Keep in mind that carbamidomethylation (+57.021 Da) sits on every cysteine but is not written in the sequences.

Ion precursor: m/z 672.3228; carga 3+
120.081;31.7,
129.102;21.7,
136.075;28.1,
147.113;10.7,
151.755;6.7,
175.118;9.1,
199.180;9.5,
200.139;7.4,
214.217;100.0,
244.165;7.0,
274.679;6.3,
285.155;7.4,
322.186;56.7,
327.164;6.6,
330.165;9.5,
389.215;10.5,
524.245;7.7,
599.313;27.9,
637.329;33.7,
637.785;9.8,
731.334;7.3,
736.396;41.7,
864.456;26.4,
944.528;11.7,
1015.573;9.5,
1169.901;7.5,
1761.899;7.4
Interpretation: FCSTEGIENLQVLSDFR - 90%
Calculated mass: 2013.9466 Da
Precursor mass error: -0.0 ppm
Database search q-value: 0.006
Precursor neutral mass: 2013.947 Da
Residues the ladder does not order: F1-L10, S14-D15
Fragment ions: 175.118 -> y1+ | 322.186 -> y2+ | 524.245 -> y4+ | 637.329 -> y5+ | 736.396 -> y6+ | 864.456 -> y7+ | 120.081 -> imm(F)

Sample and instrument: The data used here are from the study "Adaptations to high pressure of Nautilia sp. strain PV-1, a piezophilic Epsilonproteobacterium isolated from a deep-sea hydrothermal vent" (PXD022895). This sample is of Nautilia sp. PV-1 origin. Conditions of this sample: strain: PV-1; material: cells; genome: NZ_CP026530. The peptides come from proteins digested with trypsin. Acquired on Q Exactive HF.